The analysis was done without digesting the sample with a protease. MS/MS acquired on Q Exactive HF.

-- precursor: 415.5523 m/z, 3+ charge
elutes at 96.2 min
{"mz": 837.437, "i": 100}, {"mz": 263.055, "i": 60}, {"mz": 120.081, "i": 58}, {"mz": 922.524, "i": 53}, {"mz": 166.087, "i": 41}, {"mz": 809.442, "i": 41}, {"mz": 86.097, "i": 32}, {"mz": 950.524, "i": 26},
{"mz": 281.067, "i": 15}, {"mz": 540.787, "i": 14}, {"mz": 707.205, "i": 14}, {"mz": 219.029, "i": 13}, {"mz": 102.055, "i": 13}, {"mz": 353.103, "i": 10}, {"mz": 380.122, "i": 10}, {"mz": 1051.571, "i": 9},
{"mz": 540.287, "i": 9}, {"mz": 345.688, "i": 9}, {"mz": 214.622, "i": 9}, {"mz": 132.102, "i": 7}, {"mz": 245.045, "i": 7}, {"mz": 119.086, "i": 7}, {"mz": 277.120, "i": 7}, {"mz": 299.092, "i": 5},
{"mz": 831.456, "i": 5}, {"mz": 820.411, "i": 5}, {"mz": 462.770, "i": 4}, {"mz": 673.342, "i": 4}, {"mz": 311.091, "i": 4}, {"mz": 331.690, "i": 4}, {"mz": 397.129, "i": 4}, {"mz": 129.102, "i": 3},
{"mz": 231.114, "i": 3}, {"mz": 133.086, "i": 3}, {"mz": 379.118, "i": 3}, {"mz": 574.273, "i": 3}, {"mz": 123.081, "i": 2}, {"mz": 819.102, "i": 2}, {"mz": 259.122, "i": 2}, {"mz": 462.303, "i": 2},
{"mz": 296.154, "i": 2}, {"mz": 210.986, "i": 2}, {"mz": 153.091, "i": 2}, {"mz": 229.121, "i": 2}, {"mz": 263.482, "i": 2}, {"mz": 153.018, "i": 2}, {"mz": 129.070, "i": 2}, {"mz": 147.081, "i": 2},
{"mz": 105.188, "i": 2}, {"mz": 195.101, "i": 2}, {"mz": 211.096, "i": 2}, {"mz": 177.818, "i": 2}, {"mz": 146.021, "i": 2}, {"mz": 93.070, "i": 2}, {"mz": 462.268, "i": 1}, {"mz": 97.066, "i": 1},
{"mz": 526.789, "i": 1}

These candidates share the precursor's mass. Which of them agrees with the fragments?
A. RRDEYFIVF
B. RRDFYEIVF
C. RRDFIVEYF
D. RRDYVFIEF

D

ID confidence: very strong, 99%
Peak identities:
mz,ion
166.09,y1
214.62,b3++
296.15,b4++
345.69,b5++
837.44,b6
950.52,b7
540.29,b8++
277.12,y2-H2O
574.27,b4-NH3
673.34,b5-NH3
820.41,b6-NH3
809.44,a6
922.52,a7
86.10,imm L/I
102.06,imm E
120.08,imm F